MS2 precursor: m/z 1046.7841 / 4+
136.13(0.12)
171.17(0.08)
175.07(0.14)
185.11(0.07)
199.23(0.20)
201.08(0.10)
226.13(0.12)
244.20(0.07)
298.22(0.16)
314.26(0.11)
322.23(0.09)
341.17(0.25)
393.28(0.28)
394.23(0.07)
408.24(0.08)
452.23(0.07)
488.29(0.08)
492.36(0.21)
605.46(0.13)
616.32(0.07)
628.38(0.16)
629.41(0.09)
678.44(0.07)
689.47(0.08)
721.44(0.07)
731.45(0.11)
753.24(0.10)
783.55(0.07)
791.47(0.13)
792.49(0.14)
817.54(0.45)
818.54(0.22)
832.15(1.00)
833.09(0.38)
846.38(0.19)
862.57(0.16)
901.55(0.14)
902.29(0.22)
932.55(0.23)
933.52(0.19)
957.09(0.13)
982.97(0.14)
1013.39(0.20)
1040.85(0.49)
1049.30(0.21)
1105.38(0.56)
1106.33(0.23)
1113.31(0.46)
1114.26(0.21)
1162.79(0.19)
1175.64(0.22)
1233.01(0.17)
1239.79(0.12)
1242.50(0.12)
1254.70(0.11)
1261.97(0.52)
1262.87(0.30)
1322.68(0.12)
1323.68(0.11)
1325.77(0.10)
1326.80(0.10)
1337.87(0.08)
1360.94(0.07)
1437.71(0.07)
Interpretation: VVVPPKELILAGKDAAAEYDELAEPQDFQDDPDIVAFR
Certainty: 0.99
Chemical formula: C189H291N45O62
Calculated mass: 4183.1001 Da
Mass error: +1.7 ppm
Observed mass: 4183.107 Da
Fragment annotation: 136.13 is imm Y; 171.17 is a2; 175.07 is y1; 199.23 is b2; 298.22 is b3; 322.23 is y2; 393.28 is y3; 394.23 is y3 M+1; 488.29 is b9²⁺; 492.36 is y4 or b5; 605.46 is y5; 783.55 is y13²⁺; 817.54 is y7; 818.54 is y7 M+1; 832.15 is y14²⁺; 862.57 is b8; 901.55 is b18²⁺; 932.55 is y8; 982.97 is b19²⁺; 1040.85 is b20²⁺; 1105.38 is b21²⁺; 1175.64 is y10; 1261.97 is b24²⁺; 1322.68 is y11; 1323.68 is y11 M+1; 1437.71 is y12

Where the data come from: Sample source (organism): Mus musculus. Conditions of this sample: strain: TX1072 female embryonic stem cell line or derived clone; material: embryonic stem cell nuclear extract; extract: anti-FLAG immunoprecipitation, on-bead digest. Proteolytic enzyme: trypsin. These are HCD spectra acquired on Orbitrap Fusion. Fragment m/z values are accurate only to about 0.5.